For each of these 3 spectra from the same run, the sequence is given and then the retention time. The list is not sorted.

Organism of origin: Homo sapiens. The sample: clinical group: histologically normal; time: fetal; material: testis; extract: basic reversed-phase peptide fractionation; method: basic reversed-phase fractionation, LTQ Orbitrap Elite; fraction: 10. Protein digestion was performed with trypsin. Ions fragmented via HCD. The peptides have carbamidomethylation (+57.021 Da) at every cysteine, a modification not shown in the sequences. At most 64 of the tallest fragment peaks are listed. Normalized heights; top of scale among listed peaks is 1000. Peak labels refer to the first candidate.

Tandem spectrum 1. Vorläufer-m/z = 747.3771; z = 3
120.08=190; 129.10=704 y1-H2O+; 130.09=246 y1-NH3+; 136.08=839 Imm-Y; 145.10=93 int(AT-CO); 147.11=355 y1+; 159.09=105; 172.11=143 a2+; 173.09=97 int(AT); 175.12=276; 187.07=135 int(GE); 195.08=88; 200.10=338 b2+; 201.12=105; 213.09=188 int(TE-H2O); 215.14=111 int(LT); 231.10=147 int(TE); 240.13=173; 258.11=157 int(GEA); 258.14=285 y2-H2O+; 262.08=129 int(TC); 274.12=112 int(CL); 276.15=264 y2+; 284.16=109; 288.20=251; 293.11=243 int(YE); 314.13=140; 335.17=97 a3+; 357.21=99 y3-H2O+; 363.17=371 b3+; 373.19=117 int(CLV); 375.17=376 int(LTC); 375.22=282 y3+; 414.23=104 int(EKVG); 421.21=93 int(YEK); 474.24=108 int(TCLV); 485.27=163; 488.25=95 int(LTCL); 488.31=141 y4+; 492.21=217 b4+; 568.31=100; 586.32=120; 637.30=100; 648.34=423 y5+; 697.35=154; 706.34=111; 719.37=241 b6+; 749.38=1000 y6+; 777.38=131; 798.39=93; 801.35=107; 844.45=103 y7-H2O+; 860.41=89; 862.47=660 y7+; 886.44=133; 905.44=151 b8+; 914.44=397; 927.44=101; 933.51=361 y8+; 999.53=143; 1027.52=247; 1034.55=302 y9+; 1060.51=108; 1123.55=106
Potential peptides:
- [Carbamyl]-GVYEKVGEATETALTCLVEK, probability 99%
RT (min): 72.4

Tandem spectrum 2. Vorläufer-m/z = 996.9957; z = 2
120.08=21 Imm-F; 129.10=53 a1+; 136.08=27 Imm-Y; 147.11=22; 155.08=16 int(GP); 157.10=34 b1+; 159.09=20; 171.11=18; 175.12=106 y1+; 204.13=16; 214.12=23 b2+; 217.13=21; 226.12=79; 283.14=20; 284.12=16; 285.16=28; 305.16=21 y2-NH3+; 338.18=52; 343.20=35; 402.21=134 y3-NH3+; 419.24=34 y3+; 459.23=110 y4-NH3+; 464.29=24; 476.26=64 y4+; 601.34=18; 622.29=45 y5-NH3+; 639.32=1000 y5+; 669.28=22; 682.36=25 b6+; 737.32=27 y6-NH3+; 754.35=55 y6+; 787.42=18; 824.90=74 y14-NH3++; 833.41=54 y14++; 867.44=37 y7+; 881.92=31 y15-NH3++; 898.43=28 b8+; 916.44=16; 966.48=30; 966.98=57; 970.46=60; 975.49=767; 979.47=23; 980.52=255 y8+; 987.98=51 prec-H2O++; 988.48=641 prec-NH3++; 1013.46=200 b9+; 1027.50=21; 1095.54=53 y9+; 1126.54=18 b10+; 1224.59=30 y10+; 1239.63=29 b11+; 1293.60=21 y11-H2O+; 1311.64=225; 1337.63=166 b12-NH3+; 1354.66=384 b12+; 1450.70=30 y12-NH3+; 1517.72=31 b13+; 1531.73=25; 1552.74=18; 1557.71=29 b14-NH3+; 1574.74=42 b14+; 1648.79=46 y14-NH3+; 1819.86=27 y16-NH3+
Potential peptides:
- [Carbamyl]-LGNPTRSEDLLDYGPFR, probability 99%
RT (min): 58.8

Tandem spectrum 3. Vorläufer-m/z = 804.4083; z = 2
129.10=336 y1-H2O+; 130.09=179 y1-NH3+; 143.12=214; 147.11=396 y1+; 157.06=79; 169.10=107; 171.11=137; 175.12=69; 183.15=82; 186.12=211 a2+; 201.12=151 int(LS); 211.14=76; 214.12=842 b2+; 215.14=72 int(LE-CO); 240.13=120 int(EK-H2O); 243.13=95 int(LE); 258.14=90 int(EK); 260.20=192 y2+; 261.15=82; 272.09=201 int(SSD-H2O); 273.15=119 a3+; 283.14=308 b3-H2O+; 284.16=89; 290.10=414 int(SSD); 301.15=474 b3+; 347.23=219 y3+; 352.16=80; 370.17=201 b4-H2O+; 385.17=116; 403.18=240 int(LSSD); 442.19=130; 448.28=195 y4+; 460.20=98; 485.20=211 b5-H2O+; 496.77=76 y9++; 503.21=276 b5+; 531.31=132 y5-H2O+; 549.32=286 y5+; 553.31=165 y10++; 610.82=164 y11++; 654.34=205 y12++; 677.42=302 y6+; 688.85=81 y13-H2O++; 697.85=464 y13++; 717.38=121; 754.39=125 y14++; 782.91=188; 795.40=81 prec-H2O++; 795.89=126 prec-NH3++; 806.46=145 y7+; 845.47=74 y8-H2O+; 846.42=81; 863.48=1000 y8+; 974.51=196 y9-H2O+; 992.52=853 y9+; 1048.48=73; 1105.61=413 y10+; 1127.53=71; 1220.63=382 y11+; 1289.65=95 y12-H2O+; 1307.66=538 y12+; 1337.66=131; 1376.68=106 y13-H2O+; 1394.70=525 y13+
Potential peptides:
- [Carbamyl]-GLSSDLEGEKTTSLK, probability 99%
RT (min): 36.3